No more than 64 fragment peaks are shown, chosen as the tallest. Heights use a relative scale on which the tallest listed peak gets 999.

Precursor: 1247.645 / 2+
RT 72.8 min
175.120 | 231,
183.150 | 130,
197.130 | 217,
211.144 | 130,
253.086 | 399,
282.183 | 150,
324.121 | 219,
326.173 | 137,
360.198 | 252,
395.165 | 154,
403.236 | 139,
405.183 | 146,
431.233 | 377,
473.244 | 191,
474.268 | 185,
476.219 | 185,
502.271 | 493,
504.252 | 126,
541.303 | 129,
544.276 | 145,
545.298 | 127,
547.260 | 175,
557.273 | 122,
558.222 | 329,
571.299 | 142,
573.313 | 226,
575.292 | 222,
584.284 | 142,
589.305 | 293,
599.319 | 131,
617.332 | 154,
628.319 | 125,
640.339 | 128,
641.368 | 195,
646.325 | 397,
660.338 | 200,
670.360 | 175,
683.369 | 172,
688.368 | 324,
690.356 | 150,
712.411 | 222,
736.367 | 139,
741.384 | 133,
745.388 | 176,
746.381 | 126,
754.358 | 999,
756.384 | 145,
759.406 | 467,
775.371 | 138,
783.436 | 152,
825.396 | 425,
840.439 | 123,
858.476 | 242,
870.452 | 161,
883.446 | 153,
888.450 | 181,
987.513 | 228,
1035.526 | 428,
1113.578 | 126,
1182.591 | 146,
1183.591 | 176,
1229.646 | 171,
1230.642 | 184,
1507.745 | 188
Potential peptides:
* IVAFADAAVEPIDFPIAPVYAASM(+15.99) - 0.99
Molecular formula: C117H176N24O34S
Calculated mass: 2493.2502 Da
Bonds covered: 13 of 23
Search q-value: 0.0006
Source protein: Acetyl-CoA acetyltransferase, mitochondrial (ACAT1, P24752)
Species: Homo sapiens
Neutral mass: 2493.275 Da
Termini: one end was not made by the enzyme
Labelled peaks: y7 = 754.358; internal PVYAA = 502.271; b8 = 759.406; y10 = 1035.526; y8 = 825.396; y2 = 253.086; internal APVY = 431.233; y5 = 558.222; b7 = 688.368; b9 = 858.476; b10 = 987.513; y3 = 324.121; internal PIAPVY = 641.368; internal PIDF = 473.244; y14 = 1507.745; y11 isotope = 1183.591; b7-H2O = 670.360; y4 = 395.165; b6 = 617.332; internal PIA = 282.183; y11 = 1182.591; internal VEP = 326.173; b8-H2O = 741.384; b6-H2O = 599.319

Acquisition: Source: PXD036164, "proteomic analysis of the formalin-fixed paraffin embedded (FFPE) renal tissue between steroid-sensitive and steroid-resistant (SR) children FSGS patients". The sample analysed here came from Homo sapiens. The sample: material: kidney biopsy, formalin-fixed paraffin-embedded; clinical group: focal segmental glomerulosclerosis (children). Protease used: trypsin. Fragment spectra were generated by HCD and measured on Q Exactive HF.